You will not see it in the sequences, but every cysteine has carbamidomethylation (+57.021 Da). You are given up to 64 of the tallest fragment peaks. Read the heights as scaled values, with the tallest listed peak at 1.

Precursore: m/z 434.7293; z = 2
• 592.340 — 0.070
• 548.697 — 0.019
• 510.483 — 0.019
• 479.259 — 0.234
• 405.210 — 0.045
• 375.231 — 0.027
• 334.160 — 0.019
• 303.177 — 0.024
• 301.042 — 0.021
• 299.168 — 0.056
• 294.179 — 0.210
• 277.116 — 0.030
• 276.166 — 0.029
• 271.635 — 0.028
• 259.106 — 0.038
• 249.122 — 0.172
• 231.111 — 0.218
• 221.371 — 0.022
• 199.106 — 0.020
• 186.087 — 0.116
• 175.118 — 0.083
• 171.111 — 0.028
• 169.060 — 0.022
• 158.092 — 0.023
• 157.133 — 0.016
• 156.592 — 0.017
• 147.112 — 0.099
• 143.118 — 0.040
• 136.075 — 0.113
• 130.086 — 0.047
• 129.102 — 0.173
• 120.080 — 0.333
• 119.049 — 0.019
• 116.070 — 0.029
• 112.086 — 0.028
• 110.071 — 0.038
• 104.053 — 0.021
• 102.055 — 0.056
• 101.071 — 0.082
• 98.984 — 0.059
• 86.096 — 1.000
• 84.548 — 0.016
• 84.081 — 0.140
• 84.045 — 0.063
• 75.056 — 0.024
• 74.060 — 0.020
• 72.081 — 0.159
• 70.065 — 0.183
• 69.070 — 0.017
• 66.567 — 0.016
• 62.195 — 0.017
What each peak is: y_1+ 147.112; y_2+ 294.179; y_4+ 479.259; y_5+ 592.340; b_2+ 277.116; y_1-H2O+ 129.102; y_1-NH3+ 130.086; y_3-NH3+ 405.210; b_2-H2O+ 259.106; a_1+ 102.055; a_2+ 249.122; int(LG-CO) 143.118; int(GQ-CO) 158.092; int(LG) 171.111; int(GQ) 186.087; int(LGQ) 299.168; immonium E-H2O 84.045; immonium K-NH3 84.081; immonium L/I 86.096; immonium Q 101.071; immonium F 120.080
Peptide: EFLGQFK
ID confidence: probable
Matched intensity: 69%; Bond coverage: 4 of 6; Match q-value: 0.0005; Order not fixed by the main ion series: E1-F2, G4-Q5

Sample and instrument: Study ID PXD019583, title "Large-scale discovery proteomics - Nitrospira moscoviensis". Sample: Nitrospira moscoviensis. Digestion enzyme: trypsin. For these measurements the instrument was Q Exactive.